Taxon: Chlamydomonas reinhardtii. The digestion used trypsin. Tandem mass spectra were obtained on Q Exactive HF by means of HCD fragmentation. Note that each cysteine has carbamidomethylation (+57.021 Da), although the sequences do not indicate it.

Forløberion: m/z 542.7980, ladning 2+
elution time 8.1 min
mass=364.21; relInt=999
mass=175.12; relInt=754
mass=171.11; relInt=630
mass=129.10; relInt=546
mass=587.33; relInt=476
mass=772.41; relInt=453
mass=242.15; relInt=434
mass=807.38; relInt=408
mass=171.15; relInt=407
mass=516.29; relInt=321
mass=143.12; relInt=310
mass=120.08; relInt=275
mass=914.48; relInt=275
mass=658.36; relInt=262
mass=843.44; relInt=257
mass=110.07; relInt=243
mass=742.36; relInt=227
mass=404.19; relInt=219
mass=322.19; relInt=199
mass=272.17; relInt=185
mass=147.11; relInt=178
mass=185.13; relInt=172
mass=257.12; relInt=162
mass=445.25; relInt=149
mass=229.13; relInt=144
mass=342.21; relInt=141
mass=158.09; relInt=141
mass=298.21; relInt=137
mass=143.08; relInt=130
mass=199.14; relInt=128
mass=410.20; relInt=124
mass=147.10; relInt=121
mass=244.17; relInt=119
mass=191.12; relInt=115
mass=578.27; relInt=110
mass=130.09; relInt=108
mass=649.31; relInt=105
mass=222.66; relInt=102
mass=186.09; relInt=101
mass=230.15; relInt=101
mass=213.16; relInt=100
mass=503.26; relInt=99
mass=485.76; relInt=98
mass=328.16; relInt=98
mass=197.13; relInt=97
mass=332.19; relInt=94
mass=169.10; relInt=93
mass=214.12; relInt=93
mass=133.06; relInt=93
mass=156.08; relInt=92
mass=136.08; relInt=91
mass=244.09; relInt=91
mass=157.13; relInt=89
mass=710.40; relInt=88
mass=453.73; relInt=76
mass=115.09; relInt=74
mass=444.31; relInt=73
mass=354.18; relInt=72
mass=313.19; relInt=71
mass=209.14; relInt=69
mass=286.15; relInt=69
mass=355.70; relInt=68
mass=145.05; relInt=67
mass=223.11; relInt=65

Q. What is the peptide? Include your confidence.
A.
1) VAAANAAAAAQR - 0.99

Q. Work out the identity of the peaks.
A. 175.12 [y1], 171.11 [b2], 587.33 [y6], 772.41 [y8], 242.15 [b3], 516.29 [y5], 143.12 [a2], 914.48 [y10], 658.36 [y7], 843.44 [y9], 257.12 [int AAN], 445.25 [y4], 158.09 [y1-17], 410.20 [b5-17], 328.16 [int AAAN], 214.12 [int AAA], 313.19 [b4], 286.15 [y2-17]